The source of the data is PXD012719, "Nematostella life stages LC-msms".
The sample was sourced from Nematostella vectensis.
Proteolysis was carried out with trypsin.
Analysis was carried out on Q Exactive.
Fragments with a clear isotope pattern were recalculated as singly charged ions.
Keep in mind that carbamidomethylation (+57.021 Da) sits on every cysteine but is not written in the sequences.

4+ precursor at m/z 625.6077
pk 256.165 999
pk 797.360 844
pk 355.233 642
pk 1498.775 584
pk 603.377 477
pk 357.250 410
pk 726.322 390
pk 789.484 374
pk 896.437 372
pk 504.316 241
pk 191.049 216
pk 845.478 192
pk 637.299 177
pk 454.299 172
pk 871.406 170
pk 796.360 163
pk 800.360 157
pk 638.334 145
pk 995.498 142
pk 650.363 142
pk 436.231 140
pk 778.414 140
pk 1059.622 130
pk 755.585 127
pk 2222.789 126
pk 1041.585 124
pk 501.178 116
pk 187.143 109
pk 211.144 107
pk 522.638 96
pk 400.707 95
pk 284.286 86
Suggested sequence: IKGILDVMKPCQDVLSVVFPIK
Assignment confidence: 60%
Fragment annotation: {"1498.775": "b13", "603.377": "y5", "357.250": "y3", "789.484": "y7", "504.316": "y4"}